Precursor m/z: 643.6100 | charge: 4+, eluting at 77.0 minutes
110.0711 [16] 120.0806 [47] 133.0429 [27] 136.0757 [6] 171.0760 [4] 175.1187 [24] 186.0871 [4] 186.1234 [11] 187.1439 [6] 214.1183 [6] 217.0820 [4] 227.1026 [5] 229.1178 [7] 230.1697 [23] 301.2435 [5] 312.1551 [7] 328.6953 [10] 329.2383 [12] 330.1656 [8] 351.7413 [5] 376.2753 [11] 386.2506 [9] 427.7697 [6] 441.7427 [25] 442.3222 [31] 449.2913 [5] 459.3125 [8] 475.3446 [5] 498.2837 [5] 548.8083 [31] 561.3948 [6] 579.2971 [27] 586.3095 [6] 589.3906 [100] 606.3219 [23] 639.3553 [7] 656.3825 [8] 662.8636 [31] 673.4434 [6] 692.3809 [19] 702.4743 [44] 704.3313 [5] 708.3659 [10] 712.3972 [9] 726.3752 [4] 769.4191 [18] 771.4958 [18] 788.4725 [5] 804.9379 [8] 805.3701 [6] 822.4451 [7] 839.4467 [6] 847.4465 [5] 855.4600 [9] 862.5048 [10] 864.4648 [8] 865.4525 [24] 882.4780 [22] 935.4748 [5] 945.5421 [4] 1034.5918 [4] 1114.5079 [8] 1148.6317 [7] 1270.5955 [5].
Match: [TMT6plex]-VLFIC[Carbamidomethyl]TANVIDTIPEPLRDR
Certainty: 99%
Mods: a TMT 6/10/11-plex tag on the N-terminus and carbamidomethylation on C5 | Formula: C112[13C]4H192N29[15N]O33S | Calculated mass: 2570.4093 Da | Matched intensity: 75% | Protein match: Lon protease homolog, mitochondrial (Lonp1, Q8CGK3) | Location: 622-641 | Protein's organism: Mus musculus | Precursor neutral mass: 2570.411 Da
Labelled peaks: imm F 120.0806 | imm C(cam) 133.0429 | y1 175.1187 | internal-AN 186.0871 | internal-NV-CO 186.1234 | internal-NV 214.1183 | internal-DT 217.0820 | internal-PE 227.1026 | internal-ID 229.1178 | whole tag 230.1697 | a1 301.2435 | internal-IDT-H2O 312.1551 | y5^2 328.6953 | b1 329.2383 | internal-IDT 330.1656 | y7^2 441.7427 | b2 442.3222 | y8^2 498.2837 | y9^2 548.8083 | a3 561.3948 | b3 589.3906 | y10^2 606.3219 | prec-NH3^4 639.3553 | y5 656.3825 | y11^2 662.8636 | b4 702.4743 | internal-PEPLRD 708.3659 | y12^2 712.3972 | y13^2 769.4191 | y14^2 804.9379 | y15^2 855.4600 | b5 862.5048 | y7-H2O 864.4648 | y7-NH3 865.4525 | y7 882.4780 | y16^2 935.4748 | b6-H2O 945.5421 | b7 1034.5918 | b8 1148.6317

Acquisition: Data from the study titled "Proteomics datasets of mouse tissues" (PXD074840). The sample analysed here came from Mus musculus. Sample conditions: strain: C57BL/6N; sex: male and female mixed in TMT set. Digestion: trypsin. Acquired on Orbitrap Exploris 240 with HCD.